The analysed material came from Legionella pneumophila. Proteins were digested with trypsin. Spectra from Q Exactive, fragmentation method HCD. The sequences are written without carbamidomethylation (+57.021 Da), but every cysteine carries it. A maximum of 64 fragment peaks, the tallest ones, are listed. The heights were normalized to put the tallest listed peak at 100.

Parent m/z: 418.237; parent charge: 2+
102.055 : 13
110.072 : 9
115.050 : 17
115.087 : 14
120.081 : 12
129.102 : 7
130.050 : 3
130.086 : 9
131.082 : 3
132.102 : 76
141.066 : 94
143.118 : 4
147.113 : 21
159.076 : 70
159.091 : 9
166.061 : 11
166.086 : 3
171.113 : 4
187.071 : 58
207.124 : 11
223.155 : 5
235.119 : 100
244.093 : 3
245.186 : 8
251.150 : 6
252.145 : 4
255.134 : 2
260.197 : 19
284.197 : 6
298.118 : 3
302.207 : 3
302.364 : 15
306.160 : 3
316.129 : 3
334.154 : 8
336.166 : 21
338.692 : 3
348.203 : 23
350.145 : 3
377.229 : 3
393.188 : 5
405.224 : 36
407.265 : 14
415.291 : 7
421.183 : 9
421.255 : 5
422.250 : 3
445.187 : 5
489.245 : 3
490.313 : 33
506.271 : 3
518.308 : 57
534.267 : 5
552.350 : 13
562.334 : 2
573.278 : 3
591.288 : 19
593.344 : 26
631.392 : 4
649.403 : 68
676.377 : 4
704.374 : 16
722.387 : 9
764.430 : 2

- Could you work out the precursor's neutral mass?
  In daltons, 834.459, from (m/z − 1.00728) × 2.

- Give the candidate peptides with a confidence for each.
  ADPHIGLL - high

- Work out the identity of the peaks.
  110.07 is Imm-H; 132.10 is y1; 159.08 is a2; 187.07 is b2; 245.19 is y2; 284.20 is y3-H2O; 302.21 is y3; 348.20 is internal PHI; 350.15 is internal DPH; 393.19 is a4; 405.22 is internal PHIG; 415.29 is y4; 421.18 is b4; 421.26 is internal HIGL; 506.27 is a5; 518.31 is internal PHIGL; 534.27 is b5; 552.35 is y5; 573.28 is b6-H2O; 591.29 is b6; 649.40 is y6; 676.38 is a7; 704.37 is b7; 764.43 is y7

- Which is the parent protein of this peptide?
  NADH-quinone oxidoreductase subunit D (nuoD, Q5ZRU1), residues 36 to 43.